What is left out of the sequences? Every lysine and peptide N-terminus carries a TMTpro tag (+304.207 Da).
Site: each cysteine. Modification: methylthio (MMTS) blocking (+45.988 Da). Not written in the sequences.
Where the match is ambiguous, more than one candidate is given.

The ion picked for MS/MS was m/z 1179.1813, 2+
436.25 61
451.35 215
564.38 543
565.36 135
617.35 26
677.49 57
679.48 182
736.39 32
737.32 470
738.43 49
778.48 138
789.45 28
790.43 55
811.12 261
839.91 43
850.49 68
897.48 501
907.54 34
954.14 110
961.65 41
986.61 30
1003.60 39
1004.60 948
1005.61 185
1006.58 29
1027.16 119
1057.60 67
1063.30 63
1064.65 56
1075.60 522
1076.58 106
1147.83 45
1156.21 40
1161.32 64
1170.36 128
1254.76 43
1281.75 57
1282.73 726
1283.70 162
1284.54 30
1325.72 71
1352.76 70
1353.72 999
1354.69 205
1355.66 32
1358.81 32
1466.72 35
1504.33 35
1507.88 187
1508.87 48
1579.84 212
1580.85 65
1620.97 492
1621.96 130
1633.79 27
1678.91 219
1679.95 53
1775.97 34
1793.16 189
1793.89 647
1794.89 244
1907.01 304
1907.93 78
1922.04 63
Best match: MEGDLKAPEVDIK
Probability: 99%
Modified residues: only the fixed ones; Formula: C86[13C]21H180N18[15N]6O31S; Theoretical neutral mass: 2356.3494 Da; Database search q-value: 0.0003; Source protein: Neuroblast differentiation-associated protein AHNAK (AHNAK, Q09666); Residues: 4026-4038
Interpreted peaks: 436.25 = b1 | 451.35 = y1 | 564.38 = y2 | 677.49 = b7²⁺ | 679.48 = y3 | 737.32 = b4 | 738.43 = b4 iso1 | 778.48 = y4 | 790.43 = b9²⁺ | 811.12 = y9²⁺ | 839.91 = b10²⁺ | 850.49 = b5 | 897.48 = y11²⁺ or b11²⁺ | 907.54 = y5 | 954.14 = b12²⁺ | 961.65 = y12²⁺ | 986.61 = y6-H2O | 1004.60 = y6 | 1005.61 = y6 iso1 | 1057.60 = y7-H2O | 1075.60 = y7 | 1076.58 = y7 iso1 | 1170.36 = prec-H2O²⁺ | 1254.76 = a6 | 1282.73 = b6 | 1283.70 = b6 iso1 | 1325.72 = a7 | 1353.72 = b7 | 1354.69 = b7 iso1 | 1507.88 = y8 | 1508.87 = y8 iso1 | 1579.84 = b9 | 1580.85 = b9 iso1 | 1620.97 = y9 | 1621.96 = y9 iso1 | 1678.91 = b10 | 1679.95 = b10 iso1 | 1793.16 = y11 | 1793.89 = b11 | 1794.89 = b11 iso1 | 1907.01 = b12 | 1907.93 = b12 iso1 | 1922.04 = y12

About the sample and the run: The specimen is from Homo sapiens. Conditions of this sample: strain: neuroblastoma cell line expressing inducible ALK-BirA*; material: cells; extract: streptavidin pull-down of biotinylated proteins. Proteolysis: trypsin. The fragmentation method was CID, and the measurements were made on Orbitrap Fusion Lumos. The fragment scans are low resolution (about ±0.5 m/z).